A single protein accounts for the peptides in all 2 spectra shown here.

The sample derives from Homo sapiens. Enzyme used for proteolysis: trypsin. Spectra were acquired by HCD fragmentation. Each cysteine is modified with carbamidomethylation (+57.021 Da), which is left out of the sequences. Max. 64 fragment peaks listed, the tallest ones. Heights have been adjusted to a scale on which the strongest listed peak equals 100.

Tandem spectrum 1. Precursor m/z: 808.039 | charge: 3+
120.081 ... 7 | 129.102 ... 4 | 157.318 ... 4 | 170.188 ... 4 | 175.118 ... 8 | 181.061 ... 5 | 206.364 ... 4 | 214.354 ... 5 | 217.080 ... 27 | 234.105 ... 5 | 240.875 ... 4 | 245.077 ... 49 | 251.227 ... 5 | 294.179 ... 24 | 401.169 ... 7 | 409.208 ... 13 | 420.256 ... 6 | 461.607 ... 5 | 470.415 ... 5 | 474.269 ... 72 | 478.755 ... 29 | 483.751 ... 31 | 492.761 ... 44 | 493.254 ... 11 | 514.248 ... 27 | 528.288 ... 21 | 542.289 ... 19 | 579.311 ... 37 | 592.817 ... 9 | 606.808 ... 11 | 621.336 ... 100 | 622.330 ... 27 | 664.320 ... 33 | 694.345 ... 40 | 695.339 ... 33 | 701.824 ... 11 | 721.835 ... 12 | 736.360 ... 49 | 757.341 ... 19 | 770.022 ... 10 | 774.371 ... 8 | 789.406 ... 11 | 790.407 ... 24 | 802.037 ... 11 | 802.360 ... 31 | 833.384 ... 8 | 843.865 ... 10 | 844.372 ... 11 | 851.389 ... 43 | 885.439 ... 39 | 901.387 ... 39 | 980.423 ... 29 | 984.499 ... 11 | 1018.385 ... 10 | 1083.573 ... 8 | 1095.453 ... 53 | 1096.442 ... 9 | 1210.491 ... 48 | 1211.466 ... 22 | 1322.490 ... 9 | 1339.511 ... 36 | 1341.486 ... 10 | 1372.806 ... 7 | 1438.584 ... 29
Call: DELQRDKVVEDDEDDFPTTR (confidence 99%)
Identified fragments: 120.08 = imm F; 175.12 = y1; 217.08 = a2; 245.08 = b2; 474.27 = y4; 483.75 = b8-H2O²⁺; 492.76 = b8²⁺; 528.29 = QRDK internal; 542.29 = b9²⁺; 606.81 = b10²⁺; 621.34 = y5; 664.32 = b11²⁺; 721.84 = b12²⁺; 736.36 = y6; 757.34 = b6; 802.04 = precursor-H2O³⁺; 802.36 = precursor-NH3³⁺; 833.38 = y14²⁺; 843.87 = b14²⁺; 844.37 = b14²⁺ 13C; 851.39 = y7; 885.44 = b7; 901.39 = b15²⁺; 980.42 = y8; 984.50 = b8; 1083.57 = b9; 1095.45 = y9; 1210.49 = y10; 1322.49 = y11-NH3; 1339.51 = y11; 1438.58 = y12

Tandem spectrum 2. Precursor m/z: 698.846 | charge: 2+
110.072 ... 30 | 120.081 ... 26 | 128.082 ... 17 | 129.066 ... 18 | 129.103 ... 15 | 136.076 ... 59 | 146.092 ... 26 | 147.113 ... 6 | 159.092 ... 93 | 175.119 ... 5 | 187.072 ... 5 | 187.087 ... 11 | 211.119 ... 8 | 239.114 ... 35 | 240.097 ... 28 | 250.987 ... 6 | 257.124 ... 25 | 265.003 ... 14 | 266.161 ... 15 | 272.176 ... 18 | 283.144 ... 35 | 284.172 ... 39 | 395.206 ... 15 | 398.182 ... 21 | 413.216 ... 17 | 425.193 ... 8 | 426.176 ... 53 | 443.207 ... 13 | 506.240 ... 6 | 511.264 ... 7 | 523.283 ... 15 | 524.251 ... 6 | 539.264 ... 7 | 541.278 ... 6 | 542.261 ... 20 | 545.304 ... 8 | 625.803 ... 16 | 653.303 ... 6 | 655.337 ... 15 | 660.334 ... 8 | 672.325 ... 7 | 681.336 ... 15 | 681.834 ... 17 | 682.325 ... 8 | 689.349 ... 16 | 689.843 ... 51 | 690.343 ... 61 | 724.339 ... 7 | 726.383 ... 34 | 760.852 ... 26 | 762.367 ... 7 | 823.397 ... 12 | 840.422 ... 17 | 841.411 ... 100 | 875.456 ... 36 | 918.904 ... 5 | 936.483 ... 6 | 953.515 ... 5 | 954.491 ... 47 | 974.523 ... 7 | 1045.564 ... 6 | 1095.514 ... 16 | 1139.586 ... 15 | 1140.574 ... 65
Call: QQWIDAIEQ(+0.98)HK (confidence 99%)
Identified fragments: 110.07 = imm H; 129.10 = y1-H2O; 147.11 = y1; 159.09 = imm W; 187.07 = DA internal; 239.11 = b2-H2O; 240.10 = b2-NH3; 257.12 = b2; 266.16 = y2-H2O; 284.17 = y2; 395.21 = y3-H2O; 413.22 = y3; 425.19 = b3-H2O; 426.18 = b3-NH3; 443.21 = b3; 524.25 = y4-H2O; 539.26 = b4-NH3; 542.26 = y4; 625.80 = b10²⁺; 653.30 = b5-H2O; 655.34 = y5; 689.84 = precursor-H2O²⁺; 690.34 = precursor-NH3²⁺; 724.34 = b6-H2O; 726.38 = y6; 823.40 = y7-H2O; 841.41 = y7; 936.48 = y8-H2O; 954.49 = y8; 1095.51 = b9-H2O; 1140.57 = y9

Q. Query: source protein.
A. Ceramide transfer protein (CERT1, Q9Y5P4).

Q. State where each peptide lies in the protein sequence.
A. QQWIDAIEQHK (106-116), DELQRDKVVEDDEDDFPTTR (192-211).

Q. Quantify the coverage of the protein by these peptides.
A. 31 of 624 residues, which is 5%.